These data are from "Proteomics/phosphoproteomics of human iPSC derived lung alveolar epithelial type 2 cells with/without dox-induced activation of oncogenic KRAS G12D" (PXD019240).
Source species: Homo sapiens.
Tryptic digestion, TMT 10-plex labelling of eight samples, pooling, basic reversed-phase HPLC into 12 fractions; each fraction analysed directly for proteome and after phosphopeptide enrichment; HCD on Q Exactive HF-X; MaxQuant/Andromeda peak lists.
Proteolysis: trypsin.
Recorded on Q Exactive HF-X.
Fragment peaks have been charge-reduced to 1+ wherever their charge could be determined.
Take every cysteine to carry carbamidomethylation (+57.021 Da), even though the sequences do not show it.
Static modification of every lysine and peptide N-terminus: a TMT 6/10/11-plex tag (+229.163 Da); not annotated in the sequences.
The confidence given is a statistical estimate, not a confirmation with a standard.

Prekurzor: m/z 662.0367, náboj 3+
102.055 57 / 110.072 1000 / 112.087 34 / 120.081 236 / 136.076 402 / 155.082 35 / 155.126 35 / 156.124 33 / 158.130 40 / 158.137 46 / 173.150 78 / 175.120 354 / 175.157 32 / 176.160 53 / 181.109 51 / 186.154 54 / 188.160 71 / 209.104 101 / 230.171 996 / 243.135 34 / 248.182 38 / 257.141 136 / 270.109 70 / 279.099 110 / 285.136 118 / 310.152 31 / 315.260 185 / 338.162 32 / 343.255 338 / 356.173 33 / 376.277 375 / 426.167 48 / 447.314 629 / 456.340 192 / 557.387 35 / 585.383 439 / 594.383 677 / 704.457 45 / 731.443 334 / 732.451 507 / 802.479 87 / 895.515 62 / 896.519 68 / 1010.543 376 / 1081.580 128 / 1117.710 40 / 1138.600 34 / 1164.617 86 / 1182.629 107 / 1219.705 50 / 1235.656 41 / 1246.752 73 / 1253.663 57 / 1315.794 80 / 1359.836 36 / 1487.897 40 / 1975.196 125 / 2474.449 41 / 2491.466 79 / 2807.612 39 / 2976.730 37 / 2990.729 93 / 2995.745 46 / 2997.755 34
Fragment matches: y_1 = 376.277 | y_2 = 447.314 | y_3 = 594.383 | y_4 = 731.443 | y_5 = 802.479 | b_1 = 343.255 | b_2 = 456.340 | b_3 = 585.383 | b_4 = 732.451 | b_5 = 895.515 | b_6 = 1010.543 | b_7 = 1081.580 | b_8 = 1182.629 | b_9 = 1253.663 | b_8-H2O = 1164.617 | b_9-H2O = 1235.656 | a_1 = 315.260 | a_3 = 557.387 | a_4 = 704.457 | int(AH-CO) = 181.109 | int(AH) = 209.104 | int(LE) = 243.135 | int(HF-CO) = 257.141 | int(YD) = 279.099 | int(HF) = 285.136 | int(TAH) = 310.152 | int(AHF) = 356.173 | int(FYD) = 426.167 | imm(E) = 102.055 | imm(H) = 110.072 | imm(F) = 120.081 | imm(Y) = 136.076 | whole tag = 230.171 | b_5 isotope = 896.519
Matches: {"LLEFYDATAHFAK": "near certain, 99%"}
Chemical formula: C89[13C]8H144N18[15N]2O24; Calculated monoisotopic mass: 1983.0871 Da; Error: +0.6 ppm; Share of listed intensity explained: 81%; Bond coverage: 12 of 12; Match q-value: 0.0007; Protein match: Conserved oligomeric Golgi complex subunit 7 (COG7, P83436); Measured neutral mass: 1983.088 Da